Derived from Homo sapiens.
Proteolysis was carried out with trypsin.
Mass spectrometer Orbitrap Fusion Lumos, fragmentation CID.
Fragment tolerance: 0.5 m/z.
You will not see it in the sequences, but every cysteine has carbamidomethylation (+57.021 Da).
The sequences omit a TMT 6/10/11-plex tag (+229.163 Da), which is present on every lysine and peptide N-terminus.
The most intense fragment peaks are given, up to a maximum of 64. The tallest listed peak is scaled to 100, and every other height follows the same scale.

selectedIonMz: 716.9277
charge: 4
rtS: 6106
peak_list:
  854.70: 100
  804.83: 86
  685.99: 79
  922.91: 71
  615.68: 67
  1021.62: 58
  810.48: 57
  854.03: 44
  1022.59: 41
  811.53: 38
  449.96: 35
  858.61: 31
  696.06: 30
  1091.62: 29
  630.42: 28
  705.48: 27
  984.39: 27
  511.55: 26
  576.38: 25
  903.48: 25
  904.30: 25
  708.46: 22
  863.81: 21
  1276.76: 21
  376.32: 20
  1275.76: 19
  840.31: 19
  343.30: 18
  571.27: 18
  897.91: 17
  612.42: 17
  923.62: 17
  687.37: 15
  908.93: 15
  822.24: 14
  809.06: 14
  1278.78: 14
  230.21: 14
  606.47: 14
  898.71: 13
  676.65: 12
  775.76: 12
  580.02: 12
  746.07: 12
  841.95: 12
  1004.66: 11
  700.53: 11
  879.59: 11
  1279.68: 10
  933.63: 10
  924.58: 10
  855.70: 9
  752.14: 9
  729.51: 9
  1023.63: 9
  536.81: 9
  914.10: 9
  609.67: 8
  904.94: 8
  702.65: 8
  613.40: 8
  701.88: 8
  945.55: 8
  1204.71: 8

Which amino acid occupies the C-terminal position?
Arginine (R)

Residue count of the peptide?
Length: 23 residues.

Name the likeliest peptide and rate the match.
LVVKPPGSSLNGVHPNPTPIVQR 99%

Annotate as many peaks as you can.
y5 (612.42), y7 +PT (810.48), y9 +PN (1021.62), y9^2+ (511.55), y10^2+ +H (580.02), y16^2+ (858.61), y19^2+ +PPG (984.39), b1 +L (343.30), b4^2+ +VVK (449.96), b12^2+ (804.83), b13^2+ +V (854.03), b14^2+ +H (922.91), b14^3+ (615.68), b16^3+ +PN (685.99), y20^3+ or b11^2+ (775.76), y5 13C (613.40), y7 13C (811.53), y9 13C (1022.59)

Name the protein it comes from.
Ubiquitin carboxyl-terminal hydrolase BAP1 (BAP1, Q92560), residues 334 to 356.

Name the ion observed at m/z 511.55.
m/z 511.55, ion y9^2+, the last 9 residues (PNPTPIVQR), charge 2+.